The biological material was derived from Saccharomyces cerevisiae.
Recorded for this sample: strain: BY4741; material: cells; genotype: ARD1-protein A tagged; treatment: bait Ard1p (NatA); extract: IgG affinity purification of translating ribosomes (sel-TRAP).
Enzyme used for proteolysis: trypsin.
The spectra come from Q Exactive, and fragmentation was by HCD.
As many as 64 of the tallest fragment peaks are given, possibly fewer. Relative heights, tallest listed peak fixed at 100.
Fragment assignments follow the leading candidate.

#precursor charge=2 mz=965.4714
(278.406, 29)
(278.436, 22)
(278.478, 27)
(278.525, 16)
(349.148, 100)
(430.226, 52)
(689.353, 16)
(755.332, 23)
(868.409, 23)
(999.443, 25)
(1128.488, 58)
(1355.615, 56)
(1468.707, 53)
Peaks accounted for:
  755.332 y6
  868.409 y7
  999.443 y8
  1128.488 y9
  1355.615 y11
  1468.707 y12
  349.148 b3
  689.353 b6
Best match: NSFILNLEMLNDSYTR - very high
PTMs: none
Monoisotopic mass: 1928.9302 Da
Mass error: -1.0 ppm
Protein: Myosin-4 (MYO4, P32492)
Residues: 948-963
Protein's organism: Saccharomyces cerevisiae
Observed mass: 1928.928 Da
Stretches of unproven order: N1-F3, N11-R16